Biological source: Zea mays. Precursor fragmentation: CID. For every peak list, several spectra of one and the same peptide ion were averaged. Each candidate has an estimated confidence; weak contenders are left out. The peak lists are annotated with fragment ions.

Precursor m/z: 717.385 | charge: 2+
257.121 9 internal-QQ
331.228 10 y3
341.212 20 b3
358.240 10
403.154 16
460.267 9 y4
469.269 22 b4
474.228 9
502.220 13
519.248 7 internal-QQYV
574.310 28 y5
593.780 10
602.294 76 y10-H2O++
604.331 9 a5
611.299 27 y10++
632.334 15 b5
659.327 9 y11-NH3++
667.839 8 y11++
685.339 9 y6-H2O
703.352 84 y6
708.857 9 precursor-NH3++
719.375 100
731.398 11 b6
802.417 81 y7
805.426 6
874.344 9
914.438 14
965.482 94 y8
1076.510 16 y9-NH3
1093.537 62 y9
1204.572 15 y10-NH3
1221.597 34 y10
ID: VIQQYVENELAK 0.99
Chemical formula: C64H104N16O21; Calculated monoisotopic mass: 1432.7562 Da; Matched intensity: 78%; Backbone bonds with an ion: 9 of 11; Stretches of unproven order: L10-K12